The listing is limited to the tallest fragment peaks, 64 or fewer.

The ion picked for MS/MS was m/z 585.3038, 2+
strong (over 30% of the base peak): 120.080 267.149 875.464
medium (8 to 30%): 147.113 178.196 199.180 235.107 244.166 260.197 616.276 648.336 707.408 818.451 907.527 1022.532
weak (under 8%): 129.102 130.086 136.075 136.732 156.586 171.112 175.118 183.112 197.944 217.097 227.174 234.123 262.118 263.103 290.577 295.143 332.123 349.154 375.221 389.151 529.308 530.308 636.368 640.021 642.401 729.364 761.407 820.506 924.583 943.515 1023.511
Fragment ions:
immonium F 120.080
y1-H2O 129.102
y1-NH3 130.086
y1 147.113
int GL 171.112
y2 260.197
int FGG 262.118
a2 267.149
b2 295.143
y3 375.221
int C[+57.0215]LD 389.151
y5 648.336
y7 818.451
y8 875.464
y9 1022.532
Plausible peptides:
1. FFGGLC[+57.0215]LDIK, 99%
Mods: carbamidomethylation on C6 | Mass error: -1.7 ppm | Share of listed intensity explained: 61% | Backbone bonds with an ion: 7 of 9 | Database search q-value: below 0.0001 | Source protein: Electrogenic sodium bicarbonate cotransporter 4 (SLC4A5, Q9BY07) | Location: 494-503 | Order not shown by the fragments: G4-L5, C6-L7

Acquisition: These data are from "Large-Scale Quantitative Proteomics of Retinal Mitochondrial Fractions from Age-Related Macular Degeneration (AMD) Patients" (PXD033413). The analysed material came from Homo sapiens. The sample: material: retinal pigment epithelium, organelle-enriched fraction; clinical group: no AMD (Minnesota Grading System stage 1). Digest: trypsin. The peptides were measured on Orbitrap Fusion Lumos.